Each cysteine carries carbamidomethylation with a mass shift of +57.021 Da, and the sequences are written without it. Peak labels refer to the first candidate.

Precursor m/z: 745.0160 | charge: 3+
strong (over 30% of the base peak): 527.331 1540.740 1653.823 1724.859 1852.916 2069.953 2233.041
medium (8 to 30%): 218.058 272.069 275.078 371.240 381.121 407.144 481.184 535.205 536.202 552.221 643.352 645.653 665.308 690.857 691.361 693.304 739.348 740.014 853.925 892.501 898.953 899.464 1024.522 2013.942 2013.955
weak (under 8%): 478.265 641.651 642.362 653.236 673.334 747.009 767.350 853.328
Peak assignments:
mz,ion
371.240,y(3) +PVR
527.331,y(5) +GV
642.362,y(6) +D
892.501,y(8) +HL
690.857,y(13)(2+)
1540.740,y(14) +C
1653.823,y(15) +L
1724.859,y(16) +A
1852.916,y(18) +GA
2069.953,y(20) +GC
381.121,b(3) +YGC
693.304,b(7)
853.328,b(8) +C
853.925,y(16)-H2O(2+)
665.308,a(7)
739.348,precursor-NH3(3+)
2233.041,precursor
218.058,GC internal
691.361,y(13)(2+) isotope
Possible identities: {"YGCGAALCGACTVHLDGVPVR": "confident"}
Modified residues: only the fixed ones; Calculated monoisotopic mass: 2232.0238 Da; Share of listed intensity explained: 72%; Bond coverage: 10 of 20; Taxon: Caulobacter vibrioides; Order not fixed by the main ion series: G2-C3, G4-A5, G9-V13, H14-L15, G17-V18, P19-R21

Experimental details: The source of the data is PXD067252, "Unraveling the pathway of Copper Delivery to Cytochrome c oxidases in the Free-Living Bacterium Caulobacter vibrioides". Sample: Caulobacter vibrioides NA1000. Recorded for this sample: strain: NA1000; material: whole cells. Proteins were cut into peptides with trypsin. Recorded on timsTOF Pro.